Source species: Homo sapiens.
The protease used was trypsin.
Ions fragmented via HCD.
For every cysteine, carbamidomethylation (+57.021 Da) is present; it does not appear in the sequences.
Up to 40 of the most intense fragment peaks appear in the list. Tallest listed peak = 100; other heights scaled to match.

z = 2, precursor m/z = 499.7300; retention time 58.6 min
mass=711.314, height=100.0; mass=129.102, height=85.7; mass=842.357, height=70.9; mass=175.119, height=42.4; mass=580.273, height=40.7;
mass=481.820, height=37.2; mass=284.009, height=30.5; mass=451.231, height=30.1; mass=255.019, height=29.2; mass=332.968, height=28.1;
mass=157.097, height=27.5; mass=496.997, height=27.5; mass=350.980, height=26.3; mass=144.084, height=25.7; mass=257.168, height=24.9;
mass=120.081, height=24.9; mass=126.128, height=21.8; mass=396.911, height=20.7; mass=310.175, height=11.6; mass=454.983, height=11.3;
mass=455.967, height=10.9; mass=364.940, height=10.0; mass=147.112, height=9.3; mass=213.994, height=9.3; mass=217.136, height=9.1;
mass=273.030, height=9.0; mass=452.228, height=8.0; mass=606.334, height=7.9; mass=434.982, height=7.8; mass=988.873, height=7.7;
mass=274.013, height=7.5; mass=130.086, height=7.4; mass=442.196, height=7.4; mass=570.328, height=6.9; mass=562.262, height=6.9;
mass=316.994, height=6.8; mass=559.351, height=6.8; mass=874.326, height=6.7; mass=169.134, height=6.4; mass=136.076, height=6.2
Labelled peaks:
* 120.08 = imm F
* 129.10 = a1
* 157.10 = b1
* 175.12 = y1
* 451.23 = y3
* 562.26 = y4-H2O
* 580.27 = y4
* 711.31 = y5
* 842.36 = y6
Call: [+43.0058]-IMMEFER (90%)
Modifications: carbamylation on the N-terminus
Calculated mass: 997.4361 Da
Intensity explained: 49%
Backbone bonds with an ion: 5 of 6
Organism: Homo sapiens
Observed mass: 997.445 Da